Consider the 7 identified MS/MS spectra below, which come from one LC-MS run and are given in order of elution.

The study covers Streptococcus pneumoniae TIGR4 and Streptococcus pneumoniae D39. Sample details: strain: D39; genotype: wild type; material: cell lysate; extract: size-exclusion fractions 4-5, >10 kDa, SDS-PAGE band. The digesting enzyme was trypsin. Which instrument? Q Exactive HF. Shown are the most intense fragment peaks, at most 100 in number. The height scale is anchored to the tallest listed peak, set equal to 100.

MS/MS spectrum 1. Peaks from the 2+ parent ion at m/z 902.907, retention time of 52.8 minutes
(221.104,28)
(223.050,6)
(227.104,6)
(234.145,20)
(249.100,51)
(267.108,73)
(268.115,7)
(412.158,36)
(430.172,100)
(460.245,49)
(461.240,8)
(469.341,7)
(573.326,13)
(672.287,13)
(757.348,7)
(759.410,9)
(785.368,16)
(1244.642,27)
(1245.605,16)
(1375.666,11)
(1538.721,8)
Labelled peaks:
| m/z | ion |
|---|---|
| 234.145 | y2 |
| 460.245 | y4 |
| 573.326 | y5 |
| 1375.666 | y13 |
| 1538.721 | y14 |
| 267.108 | b2 |
| 430.172 | b3 |
| 249.100 | b2-H2O |
| 412.158 | b3-H2O |
| 227.104 | internal-PE |
Possible peptides:
- EHYMPTSAEGELPESK	probable
Modifications: none; Elemental formula: C77H117N19O29S; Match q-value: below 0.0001

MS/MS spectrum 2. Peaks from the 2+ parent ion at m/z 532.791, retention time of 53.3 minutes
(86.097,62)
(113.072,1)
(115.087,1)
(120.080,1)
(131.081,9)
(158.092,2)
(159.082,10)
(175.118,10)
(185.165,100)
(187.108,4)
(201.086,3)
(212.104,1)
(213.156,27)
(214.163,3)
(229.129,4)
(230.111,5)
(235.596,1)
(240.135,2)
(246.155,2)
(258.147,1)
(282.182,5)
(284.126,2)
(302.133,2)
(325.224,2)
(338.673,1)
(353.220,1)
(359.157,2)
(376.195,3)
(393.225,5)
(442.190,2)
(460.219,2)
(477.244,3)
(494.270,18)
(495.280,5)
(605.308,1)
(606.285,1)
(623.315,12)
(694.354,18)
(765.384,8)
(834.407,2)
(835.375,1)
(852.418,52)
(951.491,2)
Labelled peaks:
| m/z | ion |
|---|---|
| 175.118 | y1 |
| 246.155 | y2 |
| 393.225 | y3 |
| 494.270 | y4 |
| 623.315 | y5 |
| 694.354 | y6 |
| 765.384 | y7 |
| 852.418 | y8 |
| 951.491 | y9 |
| 213.156 | b2 |
| 158.092 | y1-NH3 |
| 229.129 | y2-NH3 |
| 376.195 | y3-NH3 |
| 477.244 | y4-NH3 |
| 605.308 | y5-H2O |
| 606.285 | y5-NH3 |
| 338.673 | y6-H2O^2+ |
| 834.407 | y8-H2O |
| 282.182 | b3-H2O |
| 353.220 | b4-H2O |
| 185.165 | a2 |
| 187.108 | internal-VS |
| 201.086 | internal-AE |
| 212.104 | internal-SAA-H2O |
| 230.111 | internal-SAA |
| 302.133 | internal-AET |
| 359.157 | internal-SAAE |
| 86.097 | imm. L/I |
| 120.080 | imm. F |
Possible peptides:
- LVSAAETFAR	confident
Modifications: none; Elemental formula: C47H77N13O15; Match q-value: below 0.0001

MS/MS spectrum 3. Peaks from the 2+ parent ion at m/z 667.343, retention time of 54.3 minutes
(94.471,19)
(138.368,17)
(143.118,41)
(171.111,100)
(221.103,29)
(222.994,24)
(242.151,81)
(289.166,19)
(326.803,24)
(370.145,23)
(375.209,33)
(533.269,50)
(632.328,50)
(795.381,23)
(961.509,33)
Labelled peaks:
| m/z | ion |
|---|---|
| 533.269 | y5 |
| 632.328 | y6 |
| 961.509 | y9 |
| 171.111 | b2 |
| 242.151 | b3 |
| 143.118 | a2 |
Possible peptides:
- VAAMSEIVSANNK	probable
Modifications: none; Elemental formula: C55H96N16O20S; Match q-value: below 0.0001

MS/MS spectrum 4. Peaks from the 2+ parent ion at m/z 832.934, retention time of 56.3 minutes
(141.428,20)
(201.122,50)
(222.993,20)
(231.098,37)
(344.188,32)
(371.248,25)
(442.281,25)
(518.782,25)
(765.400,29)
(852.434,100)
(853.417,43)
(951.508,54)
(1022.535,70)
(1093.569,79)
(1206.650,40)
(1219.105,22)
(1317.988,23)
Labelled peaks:
| m/z | ion |
|---|---|
| 442.281 | y4 |
| 765.400 | y7 |
| 852.434 | y8 |
| 951.508 | y9 |
| 1022.535 | y10 |
| 1093.569 | y11 |
| 1206.650 | y12 |
| 201.122 | a2 |
| 231.098 | internal-TE |
Possible peptides:
- EVTELAAVSGHEAPVR	probable
Modifications: none; Elemental formula: C71H117N21O25; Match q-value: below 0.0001

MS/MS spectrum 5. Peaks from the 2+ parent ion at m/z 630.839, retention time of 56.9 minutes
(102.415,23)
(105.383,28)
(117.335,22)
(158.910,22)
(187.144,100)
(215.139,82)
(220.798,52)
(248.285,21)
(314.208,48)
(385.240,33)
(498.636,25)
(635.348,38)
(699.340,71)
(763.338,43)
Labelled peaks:
| m/z | ion |
|---|---|
| 763.338 | y7 |
| 215.139 | b2 |
| 314.208 | b3 |
| 385.240 | b4 |
| 187.144 | a2 |
Possible peptides:
- TIVALPGAM[Oxidation]M[Oxidation]PK	probable
Modifications: oxidation on M9 and oxidation on M10; Elemental formula: C55H97N13O16S2; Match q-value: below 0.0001

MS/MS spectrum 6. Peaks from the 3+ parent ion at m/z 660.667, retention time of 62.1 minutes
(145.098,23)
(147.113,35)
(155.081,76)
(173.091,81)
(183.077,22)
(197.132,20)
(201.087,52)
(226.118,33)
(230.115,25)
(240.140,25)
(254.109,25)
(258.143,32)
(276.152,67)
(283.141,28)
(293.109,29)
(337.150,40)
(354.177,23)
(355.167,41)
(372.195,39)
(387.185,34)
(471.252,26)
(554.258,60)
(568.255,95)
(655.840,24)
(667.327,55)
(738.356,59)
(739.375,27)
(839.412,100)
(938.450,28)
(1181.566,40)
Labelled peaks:
| m/z | ion |
|---|---|
| 147.113 | y1 |
| 276.152 | y2 |
| 568.255 | y4 |
| 667.327 | y5 |
| 738.356 | y6 |
| 839.412 | y7 |
| 1181.566 | y10 |
| 201.087 | b2 |
| 258.143 | y2-H2O |
| 387.185 | y3-H2O |
| 183.077 | b2-H2O |
| 254.109 | b3-H2O |
| 554.258 | b6-H2O |
| 173.091 | a2 |
| 230.115 | internal-TQ |
| 471.252 | internal-VKDQ |
Possible peptides:
- EAATQAVKDQVTAVYEEK	probable
Modifications: none; Elemental formula: C85H138N22O32; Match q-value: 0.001

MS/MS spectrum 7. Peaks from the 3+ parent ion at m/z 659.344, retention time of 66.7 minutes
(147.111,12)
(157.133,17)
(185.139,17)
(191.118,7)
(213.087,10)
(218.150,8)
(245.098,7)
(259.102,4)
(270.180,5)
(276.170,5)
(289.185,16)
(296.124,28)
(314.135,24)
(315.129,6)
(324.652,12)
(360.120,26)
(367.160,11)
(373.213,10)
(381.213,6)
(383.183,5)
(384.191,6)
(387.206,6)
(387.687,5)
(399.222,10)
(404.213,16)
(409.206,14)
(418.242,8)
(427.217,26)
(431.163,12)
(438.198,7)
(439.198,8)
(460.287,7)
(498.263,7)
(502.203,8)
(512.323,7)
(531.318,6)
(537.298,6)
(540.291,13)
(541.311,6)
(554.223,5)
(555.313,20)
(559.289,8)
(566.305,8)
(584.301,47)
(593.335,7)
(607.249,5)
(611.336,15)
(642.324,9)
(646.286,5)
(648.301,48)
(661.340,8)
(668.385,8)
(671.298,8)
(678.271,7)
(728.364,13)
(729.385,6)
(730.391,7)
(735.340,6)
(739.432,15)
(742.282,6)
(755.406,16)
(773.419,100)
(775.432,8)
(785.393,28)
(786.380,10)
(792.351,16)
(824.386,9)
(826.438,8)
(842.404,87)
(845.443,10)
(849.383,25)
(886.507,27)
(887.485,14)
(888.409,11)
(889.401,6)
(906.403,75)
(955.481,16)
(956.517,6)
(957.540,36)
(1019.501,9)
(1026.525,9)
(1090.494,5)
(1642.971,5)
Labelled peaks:
| m/z | ion |
|---|---|
| 147.111 | y1 |
| 218.150 | y2 |
| 289.185 | y3 |
| 404.213 | y4 |
| 648.301 | y6 |
| 324.652 | y6^2+ |
| 735.340 | y7 |
| 792.351 | y8 |
| 849.383 | y9 |
| 906.403 | y10 |
| 1019.501 | y11 |
| 559.289 | b5 |
| 773.419 | b7 |
| 387.206 | b7^2+ |
| 886.507 | b8 |
| 957.540 | b9 |
| 584.301 | y6-CH4SO |
| 842.404 | y10-CH4SO |
| 955.481 | y11-CH4SO |
| 1026.525 | y12-CH4SO |
| 642.324 | b6-H2O |
| 755.406 | b7-H2O |
| 555.313 | b11-H2O^2+ |
| 191.118 | a2 |
| 259.102 | internal-GGGS |
| 296.124 | internal-PDT-H2O |
| 314.135 | internal-PDT |
| 360.120 | internal-PM[Oxidation]D |
| 427.217 | internal-PDTI |
| 611.336 | internal-PDTIIA |
Possible peptides:
- AFKPDTIIALGGGSPM[Oxidation]DAAK	confident
Modifications: oxidation on M16; Elemental formula: C87H142N22O28S; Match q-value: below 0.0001